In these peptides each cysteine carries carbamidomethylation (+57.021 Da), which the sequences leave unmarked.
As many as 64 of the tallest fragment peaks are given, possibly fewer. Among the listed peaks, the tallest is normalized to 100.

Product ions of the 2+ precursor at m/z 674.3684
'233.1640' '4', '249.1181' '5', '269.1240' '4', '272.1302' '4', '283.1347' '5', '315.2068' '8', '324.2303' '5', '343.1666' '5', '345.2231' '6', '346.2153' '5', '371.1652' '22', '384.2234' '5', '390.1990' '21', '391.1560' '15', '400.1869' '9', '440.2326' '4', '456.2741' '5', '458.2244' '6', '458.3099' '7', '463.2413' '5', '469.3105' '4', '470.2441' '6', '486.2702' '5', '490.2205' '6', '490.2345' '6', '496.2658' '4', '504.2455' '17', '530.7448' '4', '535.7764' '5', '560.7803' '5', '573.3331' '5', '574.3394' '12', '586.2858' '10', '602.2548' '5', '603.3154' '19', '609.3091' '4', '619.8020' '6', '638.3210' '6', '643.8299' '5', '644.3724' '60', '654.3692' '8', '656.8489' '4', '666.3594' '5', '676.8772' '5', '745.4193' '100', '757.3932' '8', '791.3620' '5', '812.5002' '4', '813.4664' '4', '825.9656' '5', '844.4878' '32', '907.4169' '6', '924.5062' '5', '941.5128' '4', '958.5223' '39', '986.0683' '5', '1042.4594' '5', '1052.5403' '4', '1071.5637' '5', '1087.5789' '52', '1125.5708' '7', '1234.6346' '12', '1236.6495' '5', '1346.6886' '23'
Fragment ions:
745.4193  y7
644.3724  y6
1087.5789  y10
958.5223  y9
844.4878  y8
390.1990  b3
603.3154  b5
504.2455  b4
1234.6346  y11
586.2858  b5-NH3
757.3932  b7-H2O
458.3099  y4
345.2231  y3
535.7764  y10-NH3²⁺
573.3331  y5
233.1640  a2
609.3091  y11-NH3²⁺
941.5128  y9-NH3
Leading candidate: LFENVTADLGLR
ID confidence: 0.99
Mods: none
Molecular formula: C60H98N16O19
Calculated monoisotopic mass: 1346.7194 Da
Share of listed intensity explained: 58%
Bond coverage: 9 of 11
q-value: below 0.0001
From protein: TonB-dependent Receptor Plug Domain (SAMN05444388_101216, A0A1M5G1Z3)
Organism: Flavobacterium johnsoniae
Measured neutral mass: 1346.722 Da

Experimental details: Sample species: Flavobacterium johnsoniae. Sample conditions: medium: CYE medium. The peptides result from digestion with trypsin. The instrument was timsTOF Pro.